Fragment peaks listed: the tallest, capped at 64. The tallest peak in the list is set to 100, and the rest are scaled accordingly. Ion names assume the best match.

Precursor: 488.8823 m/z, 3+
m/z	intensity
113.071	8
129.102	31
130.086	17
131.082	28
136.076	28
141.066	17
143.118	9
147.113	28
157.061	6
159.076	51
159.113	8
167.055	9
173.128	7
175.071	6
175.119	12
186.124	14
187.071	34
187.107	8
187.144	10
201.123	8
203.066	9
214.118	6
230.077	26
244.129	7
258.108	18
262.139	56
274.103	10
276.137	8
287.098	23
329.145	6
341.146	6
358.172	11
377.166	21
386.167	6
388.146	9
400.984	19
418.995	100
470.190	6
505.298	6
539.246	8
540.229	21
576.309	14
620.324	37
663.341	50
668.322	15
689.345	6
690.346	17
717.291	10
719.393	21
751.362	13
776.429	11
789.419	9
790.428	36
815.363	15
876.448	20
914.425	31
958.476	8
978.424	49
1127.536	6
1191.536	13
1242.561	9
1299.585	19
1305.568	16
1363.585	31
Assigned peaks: 147.11 is y1, 262.14 is y2, 377.17 is y3, 540.23 is y4, 668.32 is y5, 815.36 is y6, 978.42 is y7, 539.25 is y8(2+), 1191.54 is y9, 1363.59 is y11, 159.08 is b2, 274.10 is b3, 388.15 is b4, 129.10 is y1-H2O, 130.09 is y1-NH3, 244.13 is y2-H2O, 751.36 is y6-CH4SO, 914.43 is y7-CH4SO, 1127.54 is y9-CH4SO, 1242.56 is y10-CH4SO, 1299.59 is y11-CH4SO, 141.07 is b2-H2O, 470.19 is b5-NH3, 131.08 is a2, 287.10 is internal GDN, 329.15 is internal DNV, 386.17 is internal GDNV, 136.08 is imm(Y)
Peptide candidates:
1. TGDNVYM[Oxidation]KYN[Deamidated]DK: firm
Mods: oxidation on M7 and deamidation on N10; Elemental formula: C62H93N15O24S; Calculated monoisotopic mass: 1463.6239 Da; Precursor mass error: +0.8 ppm; Matched intensity: 49%; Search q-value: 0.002; Protein's organism: Nitrososphaera viennensis; Observed mass: 1463.625 Da; Residues the ladder does not order: none

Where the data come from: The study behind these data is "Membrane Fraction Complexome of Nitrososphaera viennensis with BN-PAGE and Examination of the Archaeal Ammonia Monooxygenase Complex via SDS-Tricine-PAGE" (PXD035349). The sample material stems from Nitrososphaera viennensis EN76. Enzyme used for proteolysis: trypsin. Which instrument? Q Exactive HF. Processing: isotope clusters collapsed and converted to charge 1; other peaks left as measured.